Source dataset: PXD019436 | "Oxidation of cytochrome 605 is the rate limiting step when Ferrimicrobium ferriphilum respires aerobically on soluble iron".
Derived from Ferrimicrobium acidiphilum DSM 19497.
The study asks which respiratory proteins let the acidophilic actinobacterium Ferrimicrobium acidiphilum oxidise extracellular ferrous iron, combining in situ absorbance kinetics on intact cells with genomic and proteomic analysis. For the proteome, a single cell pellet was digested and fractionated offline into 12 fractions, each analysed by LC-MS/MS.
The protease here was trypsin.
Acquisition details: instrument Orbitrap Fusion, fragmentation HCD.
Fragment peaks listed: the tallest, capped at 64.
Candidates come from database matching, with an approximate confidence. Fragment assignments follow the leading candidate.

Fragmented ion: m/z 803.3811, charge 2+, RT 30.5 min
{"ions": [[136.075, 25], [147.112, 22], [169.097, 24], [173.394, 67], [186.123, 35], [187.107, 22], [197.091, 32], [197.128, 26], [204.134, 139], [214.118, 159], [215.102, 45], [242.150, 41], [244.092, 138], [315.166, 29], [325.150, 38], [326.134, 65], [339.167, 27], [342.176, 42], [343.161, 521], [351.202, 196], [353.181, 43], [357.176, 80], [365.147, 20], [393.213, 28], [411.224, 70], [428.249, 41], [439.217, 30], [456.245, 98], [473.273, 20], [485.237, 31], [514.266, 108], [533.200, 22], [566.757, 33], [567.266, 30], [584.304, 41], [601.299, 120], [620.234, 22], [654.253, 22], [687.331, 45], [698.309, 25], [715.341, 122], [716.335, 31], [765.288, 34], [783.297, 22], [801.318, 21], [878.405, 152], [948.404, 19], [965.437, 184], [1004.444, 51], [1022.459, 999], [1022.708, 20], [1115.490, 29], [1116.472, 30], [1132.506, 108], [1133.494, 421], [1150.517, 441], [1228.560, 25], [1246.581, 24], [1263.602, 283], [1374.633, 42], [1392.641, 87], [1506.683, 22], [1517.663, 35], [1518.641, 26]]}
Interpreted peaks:
* 136.075 = immonium Y
* 147.112 = y1
* 186.123 = a2
* 187.107 = y2-NH3
* 197.091 = b2-NH3
* 204.134 = y2
* 214.118 = b2
* 242.150 = int. LQ
* 244.092 = int. NQ(deam)
* 315.166 = a3
* 325.150 = b3-H2O
* 326.134 = b3-NH3
* 343.161 = b3
* 351.202 = y3
* 357.176 = int. NQ(deam)L
* 365.147 = int. SYN
* 428.249 = a4
* 439.217 = b4-NH3
* 456.245 = b4
* 485.237 = int. NQ(deam)LQ
* 514.266 = y4
* 566.757 = y10-H2O^2+
* 584.304 = b5
* 601.299 = y5
* 698.309 = y6-NH3
* 715.341 = y6
* 878.405 = y7
* 948.404 = y8-NH3
* 965.437 = y8
* 1004.444 = y9-H2O
* 1022.459 = y9
* 1132.506 = y10-H2O
* 1133.494 = y10-NH3
* 1150.517 = y10
* 1246.581 = y11-NH3
* 1263.602 = y11
* 1374.633 = y12-H2O
* 1392.641 = y12
* 1506.683 = y13
Top candidate: VNQ(deam)LQGSYNSYFGK
How sure: good
Close rivals: none in contention
Molecular formula: C72H104N18O24
Calculated mass: 1604.7471 Da
From protein: Penicillin-binding protein PbpB (pbpB1, A0A0D8FXR8)
Protein positions: 258-271
Measured neutral mass: 1604.748 Da